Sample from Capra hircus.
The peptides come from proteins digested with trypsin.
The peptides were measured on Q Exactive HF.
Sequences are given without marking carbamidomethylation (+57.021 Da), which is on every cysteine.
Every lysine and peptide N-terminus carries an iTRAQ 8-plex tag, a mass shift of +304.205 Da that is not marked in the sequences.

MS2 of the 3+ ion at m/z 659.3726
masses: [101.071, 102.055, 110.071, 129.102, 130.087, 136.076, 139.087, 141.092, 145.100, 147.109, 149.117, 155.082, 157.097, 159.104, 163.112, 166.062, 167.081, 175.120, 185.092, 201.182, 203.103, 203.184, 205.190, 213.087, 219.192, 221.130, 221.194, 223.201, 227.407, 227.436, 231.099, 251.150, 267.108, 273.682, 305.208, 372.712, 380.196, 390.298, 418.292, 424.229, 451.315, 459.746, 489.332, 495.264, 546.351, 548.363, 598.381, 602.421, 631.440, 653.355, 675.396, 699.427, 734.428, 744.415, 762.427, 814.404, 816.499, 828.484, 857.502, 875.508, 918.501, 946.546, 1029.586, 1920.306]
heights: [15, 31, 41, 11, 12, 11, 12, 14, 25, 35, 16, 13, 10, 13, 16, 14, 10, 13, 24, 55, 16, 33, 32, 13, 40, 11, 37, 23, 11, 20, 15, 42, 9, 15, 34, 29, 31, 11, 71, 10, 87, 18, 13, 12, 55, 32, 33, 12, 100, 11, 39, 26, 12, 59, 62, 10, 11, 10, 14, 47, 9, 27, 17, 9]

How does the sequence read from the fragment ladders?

Precursor: m/z 659.3726; charge: 3+; neutral mass: 1975.096 Da.

y ions in order from the C-terminus, measured from water plus a proton (19.018):
y1 451.315: +432.297 = K(+304.21)
y2 598.381: +147.066 = F
y3 699.427: +101.046 = T
Spacing between the final y ion and MH+: 1276.68 = an unassigned stretch

Start at 1.007 (a proton) and follow the b series from the N-terminus:
b1 418.292: +417.285 = L/I with the terminal +304.21
b2 546.351: +128.059 = Q
b3 675.396: +129.045 = E
b4 762.427: +87.031 = S
b5 875.508: +113.081 = L/I
b6 946.546: +71.038 = A

Between the cleavages of b 946.546 and y 699.427, by the precursor mass: 331.14 = an unassigned stretch

What the steps support is LQESLA[331.14]TFK; they leave the rest open. Each L may be isoleucine.

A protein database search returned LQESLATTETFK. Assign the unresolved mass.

331.14 Da is TTE, whose residues add up to 331.138.
Its calculated mass is 1975.109 Da, and the precursor gives 1975.096.

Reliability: very high, 99%
Assigned peaks: [(451.315, "y1+"), (598.381, "y2+"), (699.427, "y3+"), (418.292, "b1+"), (546.351, "b2+"), (675.396, "b3+"), (762.427, "b4+"), (875.508, "b5+"), (946.546, "b6+"), (744.415, "b4-H2O+"), (857.502, "b5-H2O+"), (1029.586, "b7-H2O+"), (390.298, "a1+"), (734.428, "a4+"), (101.071, "immonium Q"), (102.055, "immonium E")]